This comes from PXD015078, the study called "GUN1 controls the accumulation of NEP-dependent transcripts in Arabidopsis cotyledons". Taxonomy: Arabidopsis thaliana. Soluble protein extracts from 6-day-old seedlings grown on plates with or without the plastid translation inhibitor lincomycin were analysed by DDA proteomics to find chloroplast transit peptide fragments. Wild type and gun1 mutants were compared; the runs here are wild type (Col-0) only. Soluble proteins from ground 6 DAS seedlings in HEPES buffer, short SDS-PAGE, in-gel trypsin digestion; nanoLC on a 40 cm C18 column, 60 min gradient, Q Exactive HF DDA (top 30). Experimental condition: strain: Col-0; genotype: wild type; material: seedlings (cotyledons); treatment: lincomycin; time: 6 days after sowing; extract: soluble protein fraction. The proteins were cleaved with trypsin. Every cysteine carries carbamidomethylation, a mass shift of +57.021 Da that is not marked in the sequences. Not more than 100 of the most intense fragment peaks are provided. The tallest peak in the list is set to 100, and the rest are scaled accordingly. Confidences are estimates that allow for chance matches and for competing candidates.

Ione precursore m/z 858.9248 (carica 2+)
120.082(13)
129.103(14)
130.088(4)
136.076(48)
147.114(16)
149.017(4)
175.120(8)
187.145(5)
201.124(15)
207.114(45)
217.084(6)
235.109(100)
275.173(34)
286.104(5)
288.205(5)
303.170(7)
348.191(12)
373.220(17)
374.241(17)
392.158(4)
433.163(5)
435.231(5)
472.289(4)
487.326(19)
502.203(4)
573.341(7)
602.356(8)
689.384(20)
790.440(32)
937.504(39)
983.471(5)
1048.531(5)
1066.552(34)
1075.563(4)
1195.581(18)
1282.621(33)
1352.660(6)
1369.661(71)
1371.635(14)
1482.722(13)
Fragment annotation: [(147.114, "y1"), (275.173, "y3"), (374.241, "y4"), (487.326, "y5"), (602.356, "y6"), (689.384, "y7"), (790.440, "y8"), (937.504, "y9"), (1066.552, "y10"), (1195.581, "y11"), (1282.621, "y12"), (1369.661, "y13"), (1482.722, "y14"), (235.109, "b2"), (348.191, "b3"), (435.231, "b4"), (129.103, "y1-H2O"), (130.088, "y1-NH3"), (201.124, "y2-NH3"), (1048.531, "y10-H2O"), (207.114, "a2"), (217.084, "internal SE"), (120.082, "imm F"), (136.076, "imm Y")]
Match: YAISSEEFTSDLVGAK
Assignment confidence: secure
Modifications: none
Chemical formula: C76H117N17O28
Calculated mass: 1715.8254 Da
Error: +5.6 ppm
Matched intensity: 86%
Bond coverage: 13 of 15
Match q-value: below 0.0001
Order not fixed by the main ion series: Y1-A2, G14-A15